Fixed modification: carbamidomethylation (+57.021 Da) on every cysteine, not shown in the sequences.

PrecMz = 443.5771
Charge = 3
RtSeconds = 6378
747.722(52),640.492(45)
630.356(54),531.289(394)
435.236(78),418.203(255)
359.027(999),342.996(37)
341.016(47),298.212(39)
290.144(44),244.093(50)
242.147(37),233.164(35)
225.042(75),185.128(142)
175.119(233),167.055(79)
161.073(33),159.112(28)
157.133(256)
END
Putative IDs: {"ALLAGDASVLQDR": 0.99}
Chemical formula: C56H97N17O20; Calculated mass: 1327.7096 Da; Precursor error: -0.1 ppm; Share of listed intensity explained: 50%; Cleavages seen: 7 of 12; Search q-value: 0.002
Marked peaks: 531.289 = y4, 157.133 = a2, 418.203 = y3, 175.119 = y1, 185.128 = b2, 630.356 = y5, 244.093 = QD internal, 290.144 = y2, 298.212 = b3, 242.147 = LQ internal

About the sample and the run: Sample details: organism: Synechococcus sp; material: cells; medium: Aquil synthetic seawater. Cleaved with trypsin. Instrument for these spectra: Q Exactive.